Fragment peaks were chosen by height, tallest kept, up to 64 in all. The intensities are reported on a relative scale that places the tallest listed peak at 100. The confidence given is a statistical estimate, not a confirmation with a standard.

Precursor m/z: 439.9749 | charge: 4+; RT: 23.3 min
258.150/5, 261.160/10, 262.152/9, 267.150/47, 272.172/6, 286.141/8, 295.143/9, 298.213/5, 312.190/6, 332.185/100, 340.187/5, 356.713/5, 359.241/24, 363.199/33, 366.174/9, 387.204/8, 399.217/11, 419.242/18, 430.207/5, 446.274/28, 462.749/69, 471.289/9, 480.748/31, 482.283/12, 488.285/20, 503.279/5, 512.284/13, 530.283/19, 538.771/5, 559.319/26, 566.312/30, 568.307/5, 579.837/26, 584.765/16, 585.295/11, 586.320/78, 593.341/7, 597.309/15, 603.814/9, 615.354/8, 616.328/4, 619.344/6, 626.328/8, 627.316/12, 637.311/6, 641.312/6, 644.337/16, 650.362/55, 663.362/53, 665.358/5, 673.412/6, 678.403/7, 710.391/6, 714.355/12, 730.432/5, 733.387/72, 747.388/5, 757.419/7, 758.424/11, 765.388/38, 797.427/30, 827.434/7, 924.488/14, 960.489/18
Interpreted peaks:
* 262.152 = y2
* 363.199 = y3
* 366.174 = b3
* 584.765 = b11++
* 641.312 = b12++
Sequence: DIHLMGYSHGGLITSR
ID confidence: probable
PTMs: none | Elemental formula: C76H121N23O23S | Calculated monoisotopic mass: 1755.8726 Da | Matched intensity: 6% | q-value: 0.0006 | Organism: Myxococcus xanthus | Residues whose order the peaks leave open: D1-H3, L4-G11, S15-R16
Likely interfering peptide: SADRLTLAELAR (3+, m/z 439.25): y3 359.241, b4 430.207, y4 488.285, y5 559.319, b6 644.337, b7 757.419

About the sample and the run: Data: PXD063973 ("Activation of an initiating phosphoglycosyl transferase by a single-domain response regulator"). Sample origin: Myxococcus xanthus DK 1622. The sample: strain: DK1622 background; material: cells. The proteins had been digested by trypsin. Precursors were fragmented using HCD; instrument: Orbitrap Exploris 480.